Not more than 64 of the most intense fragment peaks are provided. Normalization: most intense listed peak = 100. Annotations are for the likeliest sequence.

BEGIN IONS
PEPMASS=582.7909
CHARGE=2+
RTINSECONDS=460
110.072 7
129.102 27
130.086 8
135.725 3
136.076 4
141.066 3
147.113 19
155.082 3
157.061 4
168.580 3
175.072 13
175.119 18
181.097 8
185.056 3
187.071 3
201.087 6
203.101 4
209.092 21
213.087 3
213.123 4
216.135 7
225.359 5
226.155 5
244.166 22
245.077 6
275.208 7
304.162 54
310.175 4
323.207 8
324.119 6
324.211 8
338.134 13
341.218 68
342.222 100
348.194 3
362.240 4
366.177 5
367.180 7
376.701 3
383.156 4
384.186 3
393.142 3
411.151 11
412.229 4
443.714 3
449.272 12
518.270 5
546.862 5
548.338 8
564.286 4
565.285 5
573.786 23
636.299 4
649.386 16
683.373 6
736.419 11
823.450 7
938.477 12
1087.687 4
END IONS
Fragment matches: y1-18 129.102 | y1-17 130.086 | y1 147.113 | b2-18 209.092 | y2 275.208 | b3-18 324.119 | y3 362.240 | b4-18 411.151 | y8^2 412.229 | y4 449.272 | y10^2 518.270 | y5 548.338 | precursor-18^2 573.786 | y6 649.386 | y7 736.419 | y8 823.450 | y9 938.477
Peptide call: EPDSSTVSSKK
Est. probability: 99%
Theoretical neutral mass: 1163.5670 Da; Cleavages seen: 10 of 10

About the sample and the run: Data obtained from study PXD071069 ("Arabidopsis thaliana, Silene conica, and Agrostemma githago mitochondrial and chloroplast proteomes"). The sample: organism: Arabidopsis thaliana; strain: Col-0; material: purified chloroplasts from rosette leaves; time: about 9 weeks after sowing; medium: potting mix, short day (10 h light); extract: PreOmics iST lysis, S-trap tryptic digest. The digestion used trypsin. Acquired on Q Exactive HF with HCD.